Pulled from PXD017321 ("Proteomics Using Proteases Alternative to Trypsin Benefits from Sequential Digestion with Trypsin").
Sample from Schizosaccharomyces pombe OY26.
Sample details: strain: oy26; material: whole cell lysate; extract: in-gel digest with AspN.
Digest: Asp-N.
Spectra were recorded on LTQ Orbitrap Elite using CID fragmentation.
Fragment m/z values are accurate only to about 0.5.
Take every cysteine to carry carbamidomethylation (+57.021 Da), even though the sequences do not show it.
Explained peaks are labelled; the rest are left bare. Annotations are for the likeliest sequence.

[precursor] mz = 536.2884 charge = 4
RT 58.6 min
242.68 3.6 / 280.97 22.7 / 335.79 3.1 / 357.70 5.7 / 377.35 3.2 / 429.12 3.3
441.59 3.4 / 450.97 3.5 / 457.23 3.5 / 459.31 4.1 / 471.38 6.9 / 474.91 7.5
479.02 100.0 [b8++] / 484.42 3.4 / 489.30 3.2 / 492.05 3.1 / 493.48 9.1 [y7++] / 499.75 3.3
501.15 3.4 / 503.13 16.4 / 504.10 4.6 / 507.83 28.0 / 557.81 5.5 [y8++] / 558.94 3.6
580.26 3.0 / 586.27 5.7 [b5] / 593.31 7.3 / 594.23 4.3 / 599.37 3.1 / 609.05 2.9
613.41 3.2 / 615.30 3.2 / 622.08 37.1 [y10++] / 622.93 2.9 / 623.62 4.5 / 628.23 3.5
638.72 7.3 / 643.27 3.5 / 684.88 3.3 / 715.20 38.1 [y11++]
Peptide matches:
1) DDARKKWGAEQVQIWRR [good]
Intensity explained: 51%
Bond coverage: 6 of 16
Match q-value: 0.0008
Taxon: Schizosaccharomyces pombe